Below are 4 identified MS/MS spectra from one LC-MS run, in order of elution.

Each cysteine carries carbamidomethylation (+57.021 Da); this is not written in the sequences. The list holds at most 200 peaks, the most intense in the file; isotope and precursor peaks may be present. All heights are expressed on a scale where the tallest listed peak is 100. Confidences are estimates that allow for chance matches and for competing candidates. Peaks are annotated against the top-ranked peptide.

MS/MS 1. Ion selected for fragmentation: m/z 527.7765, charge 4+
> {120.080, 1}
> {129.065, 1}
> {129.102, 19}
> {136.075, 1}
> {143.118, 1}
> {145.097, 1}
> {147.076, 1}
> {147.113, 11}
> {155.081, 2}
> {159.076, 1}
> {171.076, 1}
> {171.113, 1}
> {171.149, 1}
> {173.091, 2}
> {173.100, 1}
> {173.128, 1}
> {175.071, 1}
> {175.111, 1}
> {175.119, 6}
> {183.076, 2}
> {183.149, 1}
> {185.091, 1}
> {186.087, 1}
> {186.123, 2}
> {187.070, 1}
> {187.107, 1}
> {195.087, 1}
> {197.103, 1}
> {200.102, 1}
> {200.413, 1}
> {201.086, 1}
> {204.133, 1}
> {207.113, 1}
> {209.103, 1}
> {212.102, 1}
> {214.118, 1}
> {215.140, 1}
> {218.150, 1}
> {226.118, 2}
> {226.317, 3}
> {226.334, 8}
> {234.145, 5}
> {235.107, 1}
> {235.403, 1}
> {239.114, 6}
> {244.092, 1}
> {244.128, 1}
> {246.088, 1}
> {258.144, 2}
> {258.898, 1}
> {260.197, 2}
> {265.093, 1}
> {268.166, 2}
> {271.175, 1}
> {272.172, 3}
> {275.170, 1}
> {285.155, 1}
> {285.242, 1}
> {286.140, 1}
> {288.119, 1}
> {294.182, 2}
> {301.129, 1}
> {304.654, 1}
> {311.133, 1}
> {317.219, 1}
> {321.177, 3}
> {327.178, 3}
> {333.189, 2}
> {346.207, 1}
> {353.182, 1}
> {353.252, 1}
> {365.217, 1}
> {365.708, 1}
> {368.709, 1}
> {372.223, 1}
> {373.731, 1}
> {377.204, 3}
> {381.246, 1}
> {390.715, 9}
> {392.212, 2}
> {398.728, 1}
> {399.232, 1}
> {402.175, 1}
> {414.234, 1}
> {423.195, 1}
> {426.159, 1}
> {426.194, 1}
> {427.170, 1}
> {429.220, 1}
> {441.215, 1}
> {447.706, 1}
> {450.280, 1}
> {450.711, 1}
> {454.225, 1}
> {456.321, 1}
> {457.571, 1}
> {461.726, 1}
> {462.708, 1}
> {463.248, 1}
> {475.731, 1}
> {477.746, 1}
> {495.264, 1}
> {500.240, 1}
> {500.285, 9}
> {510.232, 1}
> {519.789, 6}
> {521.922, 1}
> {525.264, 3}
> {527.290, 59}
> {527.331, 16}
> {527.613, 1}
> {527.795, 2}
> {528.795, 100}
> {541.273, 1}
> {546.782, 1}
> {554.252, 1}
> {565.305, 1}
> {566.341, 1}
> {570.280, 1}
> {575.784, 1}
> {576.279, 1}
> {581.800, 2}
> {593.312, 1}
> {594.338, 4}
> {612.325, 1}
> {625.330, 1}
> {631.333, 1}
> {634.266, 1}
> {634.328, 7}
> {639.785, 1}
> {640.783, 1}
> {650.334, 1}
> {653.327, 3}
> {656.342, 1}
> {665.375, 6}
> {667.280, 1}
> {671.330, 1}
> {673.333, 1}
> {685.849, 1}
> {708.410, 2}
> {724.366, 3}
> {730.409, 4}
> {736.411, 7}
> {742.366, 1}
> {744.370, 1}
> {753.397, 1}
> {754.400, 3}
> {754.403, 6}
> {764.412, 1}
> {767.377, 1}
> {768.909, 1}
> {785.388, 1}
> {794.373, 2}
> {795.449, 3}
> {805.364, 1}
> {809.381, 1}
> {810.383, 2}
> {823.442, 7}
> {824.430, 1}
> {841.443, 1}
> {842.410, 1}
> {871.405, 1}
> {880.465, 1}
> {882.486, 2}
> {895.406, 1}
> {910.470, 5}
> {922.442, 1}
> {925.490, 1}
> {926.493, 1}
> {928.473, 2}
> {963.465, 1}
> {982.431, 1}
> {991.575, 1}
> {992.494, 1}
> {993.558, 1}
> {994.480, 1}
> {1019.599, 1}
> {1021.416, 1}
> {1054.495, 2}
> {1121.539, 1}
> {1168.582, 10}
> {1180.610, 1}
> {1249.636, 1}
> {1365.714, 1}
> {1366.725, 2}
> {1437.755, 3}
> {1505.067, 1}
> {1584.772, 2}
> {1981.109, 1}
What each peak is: 129.10 y1-H2O+, 147.11 y1+, 173.09 a2+, 183.08 b2-H2O+, 201.09 b2+, 258.14 y2-NH3+, 275.17 y2+, 311.13 b3-H2O+, 346.21 y3+, 414.23 internal DKVA, 426.16 b4-H2O+, 541.27 y9++, 554.25 b5-H2O+, 575.78 y10-H2O++, 576.28 y10-NH3++, 625.33 y11-H2O++, 634.33 y11++, 653.33 b6-H2O+, 671.33 b6+, 724.37 b7-H2O+, 742.37 b7+, 768.91 y14++, 823.44 b8-H2O+, 841.44 b8+, 1168.58 y10+, 1249.64 y11-H2O+, 1366.73 y12+, 1437.76 y13+
Peptide candidates:
1) EAQDKVAVVSQNRAEHAQK - 90%
Explained intensity: 17% | Bond coverage: 10 of 18

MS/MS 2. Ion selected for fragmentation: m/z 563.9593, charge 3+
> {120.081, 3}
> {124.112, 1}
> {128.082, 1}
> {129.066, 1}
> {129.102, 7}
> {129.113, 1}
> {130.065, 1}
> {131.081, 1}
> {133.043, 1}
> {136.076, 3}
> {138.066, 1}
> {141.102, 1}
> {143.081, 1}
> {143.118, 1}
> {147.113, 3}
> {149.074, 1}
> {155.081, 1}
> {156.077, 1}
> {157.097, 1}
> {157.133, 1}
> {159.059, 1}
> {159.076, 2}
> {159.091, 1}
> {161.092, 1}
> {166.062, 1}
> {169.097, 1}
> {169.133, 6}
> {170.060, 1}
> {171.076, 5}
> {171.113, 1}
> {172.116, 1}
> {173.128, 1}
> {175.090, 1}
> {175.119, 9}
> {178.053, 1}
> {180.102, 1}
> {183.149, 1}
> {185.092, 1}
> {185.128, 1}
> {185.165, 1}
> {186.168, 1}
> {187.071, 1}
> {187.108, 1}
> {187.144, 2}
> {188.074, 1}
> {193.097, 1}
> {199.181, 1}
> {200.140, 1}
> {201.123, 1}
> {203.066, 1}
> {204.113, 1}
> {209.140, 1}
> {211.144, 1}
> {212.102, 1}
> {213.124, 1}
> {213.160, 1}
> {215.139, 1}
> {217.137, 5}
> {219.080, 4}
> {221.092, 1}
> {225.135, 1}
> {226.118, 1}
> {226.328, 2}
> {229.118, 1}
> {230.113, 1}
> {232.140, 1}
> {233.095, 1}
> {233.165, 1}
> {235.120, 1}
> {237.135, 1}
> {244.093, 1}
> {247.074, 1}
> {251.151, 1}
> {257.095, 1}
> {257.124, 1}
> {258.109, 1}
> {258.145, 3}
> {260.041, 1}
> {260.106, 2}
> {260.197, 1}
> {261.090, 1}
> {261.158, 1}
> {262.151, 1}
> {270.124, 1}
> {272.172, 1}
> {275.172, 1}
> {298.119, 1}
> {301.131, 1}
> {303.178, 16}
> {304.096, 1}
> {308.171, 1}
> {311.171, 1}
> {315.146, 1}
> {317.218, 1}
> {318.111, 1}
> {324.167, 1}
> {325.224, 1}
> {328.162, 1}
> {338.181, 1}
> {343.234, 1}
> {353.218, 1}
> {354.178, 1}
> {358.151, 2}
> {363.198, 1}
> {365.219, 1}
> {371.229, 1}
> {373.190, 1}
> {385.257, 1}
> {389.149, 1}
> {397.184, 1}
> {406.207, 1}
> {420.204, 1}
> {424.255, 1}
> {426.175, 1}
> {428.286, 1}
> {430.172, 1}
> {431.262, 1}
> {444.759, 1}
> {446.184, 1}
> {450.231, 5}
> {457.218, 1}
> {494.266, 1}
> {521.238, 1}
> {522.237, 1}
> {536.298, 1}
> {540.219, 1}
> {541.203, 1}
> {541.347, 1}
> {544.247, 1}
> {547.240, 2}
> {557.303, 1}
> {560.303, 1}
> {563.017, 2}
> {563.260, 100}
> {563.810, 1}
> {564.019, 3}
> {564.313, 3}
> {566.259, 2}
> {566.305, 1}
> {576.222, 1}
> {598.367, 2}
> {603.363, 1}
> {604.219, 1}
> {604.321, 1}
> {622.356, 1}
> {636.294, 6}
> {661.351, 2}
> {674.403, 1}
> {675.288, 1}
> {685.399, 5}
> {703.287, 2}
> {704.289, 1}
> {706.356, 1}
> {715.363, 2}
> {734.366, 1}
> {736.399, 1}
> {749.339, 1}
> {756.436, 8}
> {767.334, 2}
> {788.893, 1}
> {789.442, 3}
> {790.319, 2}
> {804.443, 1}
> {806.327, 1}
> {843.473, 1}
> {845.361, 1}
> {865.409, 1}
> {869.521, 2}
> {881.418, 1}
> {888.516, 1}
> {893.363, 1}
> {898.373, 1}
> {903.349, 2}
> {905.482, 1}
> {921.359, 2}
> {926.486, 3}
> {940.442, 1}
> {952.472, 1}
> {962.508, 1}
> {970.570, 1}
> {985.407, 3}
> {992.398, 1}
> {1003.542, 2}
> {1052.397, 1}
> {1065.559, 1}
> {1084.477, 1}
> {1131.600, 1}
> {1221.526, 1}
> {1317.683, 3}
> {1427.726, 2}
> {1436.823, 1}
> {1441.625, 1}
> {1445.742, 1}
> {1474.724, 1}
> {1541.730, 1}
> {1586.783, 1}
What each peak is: 129.10 y1-H2O+, 147.11 y1+, 159.09 W immonium, 217.14 a2+, 260.20 y2+, 317.22 y3+, 373.19 b3+, 431.26 y4+, 444.76 y8++, 557.30 y10-H2O++, 560.30 y5+, 566.31 y10++, 661.35 y6+, 788.89 y13++, 789.44 y7+, 888.52 y8+, 1003.54 y9+, 1131.60 y10+, 1317.68 y11+, 1427.73 y12-H2O+, 1445.74 y12+
Peptide candidates:
1) IMQWQDVKTENGLK - 90%
Explained intensity: 11% | Bond coverage: 13 of 13
Probable co-eluting peptide: DMGYHVSMMADSTSR [z=3] - 175.12 y1+, 247.07 b2+, 262.15 y2+, 304.10 b3+, 363.20 y3+, 450.23 y4+, 604.22 b5+, 636.29 y6+, 703.29 b6+, 767.33 y7+, 790.32 b7+, 898.37 y8+, 921.36 b8+, 985.41 y9+, 1052.40 b9+, 1084.48 y10+, 1441.63 y13+

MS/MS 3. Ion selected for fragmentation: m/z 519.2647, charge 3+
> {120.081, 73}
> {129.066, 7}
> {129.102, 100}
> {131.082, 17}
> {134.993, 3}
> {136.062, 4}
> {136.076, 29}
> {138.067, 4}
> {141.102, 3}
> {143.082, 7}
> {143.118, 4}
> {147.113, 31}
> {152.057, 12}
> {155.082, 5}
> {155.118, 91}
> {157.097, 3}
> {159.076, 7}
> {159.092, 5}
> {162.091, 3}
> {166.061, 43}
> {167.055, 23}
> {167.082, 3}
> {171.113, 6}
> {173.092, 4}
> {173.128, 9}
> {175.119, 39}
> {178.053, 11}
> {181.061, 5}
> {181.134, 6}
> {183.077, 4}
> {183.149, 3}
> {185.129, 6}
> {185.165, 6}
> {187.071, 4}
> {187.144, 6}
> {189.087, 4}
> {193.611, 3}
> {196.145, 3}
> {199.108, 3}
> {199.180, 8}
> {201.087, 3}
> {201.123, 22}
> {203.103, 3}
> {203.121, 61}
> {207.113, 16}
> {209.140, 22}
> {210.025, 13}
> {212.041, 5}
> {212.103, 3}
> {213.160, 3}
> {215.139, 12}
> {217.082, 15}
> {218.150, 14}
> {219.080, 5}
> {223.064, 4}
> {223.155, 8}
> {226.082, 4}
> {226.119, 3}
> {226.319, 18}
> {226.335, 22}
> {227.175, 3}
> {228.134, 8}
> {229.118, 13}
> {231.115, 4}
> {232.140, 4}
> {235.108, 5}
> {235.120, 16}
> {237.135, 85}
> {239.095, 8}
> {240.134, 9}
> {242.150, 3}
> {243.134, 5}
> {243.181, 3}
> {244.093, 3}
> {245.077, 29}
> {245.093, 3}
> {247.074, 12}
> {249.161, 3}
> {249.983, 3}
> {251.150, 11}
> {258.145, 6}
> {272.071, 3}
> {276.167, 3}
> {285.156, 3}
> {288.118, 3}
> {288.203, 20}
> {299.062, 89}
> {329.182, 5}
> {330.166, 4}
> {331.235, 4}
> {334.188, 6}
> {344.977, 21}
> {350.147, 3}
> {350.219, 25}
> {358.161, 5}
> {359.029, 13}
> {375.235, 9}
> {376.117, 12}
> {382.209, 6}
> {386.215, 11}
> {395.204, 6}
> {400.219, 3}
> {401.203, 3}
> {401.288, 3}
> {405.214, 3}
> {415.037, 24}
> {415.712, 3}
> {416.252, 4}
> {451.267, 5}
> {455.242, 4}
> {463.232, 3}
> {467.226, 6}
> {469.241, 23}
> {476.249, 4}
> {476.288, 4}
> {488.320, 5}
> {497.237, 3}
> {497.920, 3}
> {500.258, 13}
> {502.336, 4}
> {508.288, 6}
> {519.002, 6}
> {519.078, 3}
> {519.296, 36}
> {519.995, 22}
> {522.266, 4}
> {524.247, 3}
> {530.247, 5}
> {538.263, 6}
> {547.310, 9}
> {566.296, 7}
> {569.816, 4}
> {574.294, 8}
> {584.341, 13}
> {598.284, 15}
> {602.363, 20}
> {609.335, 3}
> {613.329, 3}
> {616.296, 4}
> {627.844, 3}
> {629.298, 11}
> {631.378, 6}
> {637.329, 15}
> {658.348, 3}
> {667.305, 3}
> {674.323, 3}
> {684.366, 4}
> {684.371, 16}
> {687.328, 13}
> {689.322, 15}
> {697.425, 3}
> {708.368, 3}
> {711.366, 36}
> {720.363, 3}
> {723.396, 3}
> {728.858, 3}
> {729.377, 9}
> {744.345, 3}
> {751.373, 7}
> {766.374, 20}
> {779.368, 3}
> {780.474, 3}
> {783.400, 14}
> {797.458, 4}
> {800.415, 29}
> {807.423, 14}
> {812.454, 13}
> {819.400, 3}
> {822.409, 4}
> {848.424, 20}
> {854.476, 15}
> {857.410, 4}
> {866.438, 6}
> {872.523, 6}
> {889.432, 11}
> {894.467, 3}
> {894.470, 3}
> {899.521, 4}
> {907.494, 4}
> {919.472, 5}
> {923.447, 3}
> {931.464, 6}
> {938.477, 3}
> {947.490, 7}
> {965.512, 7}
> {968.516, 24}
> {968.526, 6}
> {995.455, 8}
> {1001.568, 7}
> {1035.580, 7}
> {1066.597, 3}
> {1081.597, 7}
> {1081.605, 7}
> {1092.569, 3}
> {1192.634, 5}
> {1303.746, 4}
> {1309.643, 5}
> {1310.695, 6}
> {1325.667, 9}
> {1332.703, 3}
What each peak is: 129.10 y1-H2O+, 147.11 y1+, 201.12 y2-NH3+, 203.12 a2+, 218.15 y2+, 231.12 b2+, 331.24 y3+, 476.25 y9-NH3++, 547.31 y5+, 684.37 y6+, 728.86 y13++, 797.46 y7+, 854.48 y8+, 968.52 y9+, 1081.60 y10+, 1192.63 y11-H2O+, 1325.67 y12+
Peptide candidates:
1) VMDELNGLHSELAK - 90%
Explained intensity: 16% | Bond coverage: 11 of 13
Probable co-eluting peptide: KGVEGLIDIENPNR [z=3] - 175.12 y1+, 386.22 y3+, 500.26 y4+, 584.34 b6+, 629.30 y5+, 697.43 b7+, 812.45 b8+, 857.41 y7+

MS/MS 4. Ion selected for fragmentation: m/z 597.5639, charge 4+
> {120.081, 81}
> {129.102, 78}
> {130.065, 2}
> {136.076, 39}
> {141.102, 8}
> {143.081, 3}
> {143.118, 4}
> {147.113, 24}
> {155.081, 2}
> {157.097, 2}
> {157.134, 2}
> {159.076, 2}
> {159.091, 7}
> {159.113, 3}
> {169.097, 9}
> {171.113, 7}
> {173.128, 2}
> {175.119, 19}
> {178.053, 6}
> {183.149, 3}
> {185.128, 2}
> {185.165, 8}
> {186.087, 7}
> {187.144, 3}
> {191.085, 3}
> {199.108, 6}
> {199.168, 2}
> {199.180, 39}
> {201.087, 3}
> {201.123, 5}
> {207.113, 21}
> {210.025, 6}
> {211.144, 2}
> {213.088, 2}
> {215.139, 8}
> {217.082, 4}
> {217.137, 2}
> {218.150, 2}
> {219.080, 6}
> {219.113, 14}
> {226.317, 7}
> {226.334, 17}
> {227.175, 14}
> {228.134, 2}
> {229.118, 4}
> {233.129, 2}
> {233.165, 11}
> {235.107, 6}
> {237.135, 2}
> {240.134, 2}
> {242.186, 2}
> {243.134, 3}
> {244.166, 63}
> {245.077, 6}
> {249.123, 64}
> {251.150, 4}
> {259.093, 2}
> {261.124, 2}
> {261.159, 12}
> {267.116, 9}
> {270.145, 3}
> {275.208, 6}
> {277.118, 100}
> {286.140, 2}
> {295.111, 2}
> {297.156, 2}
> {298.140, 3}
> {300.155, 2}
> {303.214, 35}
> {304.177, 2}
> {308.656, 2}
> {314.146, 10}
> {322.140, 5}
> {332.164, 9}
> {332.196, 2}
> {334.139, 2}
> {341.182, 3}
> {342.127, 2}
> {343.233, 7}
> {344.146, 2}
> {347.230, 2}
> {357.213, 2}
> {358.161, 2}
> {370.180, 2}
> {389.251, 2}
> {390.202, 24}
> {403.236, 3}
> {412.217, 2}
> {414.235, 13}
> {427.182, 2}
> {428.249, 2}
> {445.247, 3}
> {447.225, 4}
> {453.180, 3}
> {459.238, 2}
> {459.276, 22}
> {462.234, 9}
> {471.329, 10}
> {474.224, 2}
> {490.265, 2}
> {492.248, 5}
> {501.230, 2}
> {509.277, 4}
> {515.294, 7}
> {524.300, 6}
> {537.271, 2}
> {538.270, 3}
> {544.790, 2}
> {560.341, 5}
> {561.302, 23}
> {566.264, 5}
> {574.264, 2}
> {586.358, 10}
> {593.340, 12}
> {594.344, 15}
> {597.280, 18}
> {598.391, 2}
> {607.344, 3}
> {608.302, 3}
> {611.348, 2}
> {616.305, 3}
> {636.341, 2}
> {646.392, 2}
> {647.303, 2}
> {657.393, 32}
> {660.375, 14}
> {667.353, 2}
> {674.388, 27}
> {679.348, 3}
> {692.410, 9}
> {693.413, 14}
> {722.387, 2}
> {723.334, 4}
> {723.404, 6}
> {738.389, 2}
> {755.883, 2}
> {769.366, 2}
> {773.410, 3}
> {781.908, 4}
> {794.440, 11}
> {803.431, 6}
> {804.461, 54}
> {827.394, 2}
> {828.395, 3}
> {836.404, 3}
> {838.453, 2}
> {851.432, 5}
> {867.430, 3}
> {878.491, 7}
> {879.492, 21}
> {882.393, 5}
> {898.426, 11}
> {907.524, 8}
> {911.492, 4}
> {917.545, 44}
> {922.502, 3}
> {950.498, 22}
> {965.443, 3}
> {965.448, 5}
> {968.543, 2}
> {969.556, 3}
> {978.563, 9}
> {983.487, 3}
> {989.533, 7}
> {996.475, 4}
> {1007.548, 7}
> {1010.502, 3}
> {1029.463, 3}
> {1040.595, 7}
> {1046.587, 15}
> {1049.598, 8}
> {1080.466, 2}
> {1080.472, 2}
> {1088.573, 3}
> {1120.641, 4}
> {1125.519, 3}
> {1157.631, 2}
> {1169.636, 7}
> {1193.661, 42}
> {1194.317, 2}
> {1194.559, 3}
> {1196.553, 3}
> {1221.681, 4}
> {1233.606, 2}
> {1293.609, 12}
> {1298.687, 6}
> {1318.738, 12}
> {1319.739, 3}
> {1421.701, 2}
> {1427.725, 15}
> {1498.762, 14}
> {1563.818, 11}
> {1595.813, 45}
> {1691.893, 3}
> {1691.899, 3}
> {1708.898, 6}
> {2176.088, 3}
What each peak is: 136.08 Y immonium, 175.12 y1+, 207.11 a2+, 235.11 b2+, 303.21 y2+, 322.14 b3+, 453.18 b4+, 515.29 y4+, 538.27 a5+, 566.26 b5+, 679.35 b6+, 911.49 y17++, 969.56 y9+, 1040.60 y10+, 1169.64 y11+, 1298.69 y12+, 1427.73 y13+, 1498.76 y14+, 1595.81 y15+, 1708.90 y16+
Peptide candidates:
1) AYSMILLPAEEEAAVGARPDKR - 99%
Explained intensity: 14% | Bond coverage: 15 of 21

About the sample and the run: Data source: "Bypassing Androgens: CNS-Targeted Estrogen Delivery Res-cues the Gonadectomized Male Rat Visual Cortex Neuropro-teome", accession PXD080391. The sample under study is from Rattus norvegicus. Sample conditions: strain: Brown Norway; material: visual cortex. Cleavage enzyme: trypsin. Instrument: Orbitrap Exploris 480.